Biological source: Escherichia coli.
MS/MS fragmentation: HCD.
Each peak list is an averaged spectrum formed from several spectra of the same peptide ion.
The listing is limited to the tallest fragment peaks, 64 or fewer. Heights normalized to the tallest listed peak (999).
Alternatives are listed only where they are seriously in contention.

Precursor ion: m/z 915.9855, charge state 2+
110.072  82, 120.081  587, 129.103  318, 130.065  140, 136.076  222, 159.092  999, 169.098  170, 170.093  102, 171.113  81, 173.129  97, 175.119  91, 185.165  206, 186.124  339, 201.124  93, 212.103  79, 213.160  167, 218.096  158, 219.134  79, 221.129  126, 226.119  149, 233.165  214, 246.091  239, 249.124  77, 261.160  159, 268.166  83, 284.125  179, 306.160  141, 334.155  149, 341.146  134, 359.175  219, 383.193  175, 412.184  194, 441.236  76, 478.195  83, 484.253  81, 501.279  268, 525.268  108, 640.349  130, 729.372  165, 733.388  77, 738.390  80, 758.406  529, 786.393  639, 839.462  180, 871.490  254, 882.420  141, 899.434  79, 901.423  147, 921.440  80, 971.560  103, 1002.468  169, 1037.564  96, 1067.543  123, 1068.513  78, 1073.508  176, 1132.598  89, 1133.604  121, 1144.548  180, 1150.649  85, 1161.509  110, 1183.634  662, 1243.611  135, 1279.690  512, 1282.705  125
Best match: VLGKPQTDPTLEWFLS (probable)
Mods: none | Theoretical neutral mass: 1829.9564 Da | Backbone bonds with an ion: 7 of 15 | Organism: Escherichia coli
Fragment matches: 120.081 [imm(F)]; 159.092 [imm(W)]; 185.165 [a2+]; 201.124 [y2-H2O+]; 213.160 [b2+]; 219.134 [y2+]; 441.236 [PTLE internal]; 640.349 [b12++]; 733.388 [b13++]; 839.462 [b8+]; 1037.564 [b10+]; 1150.649 [b11+]; 1279.690 [b12+]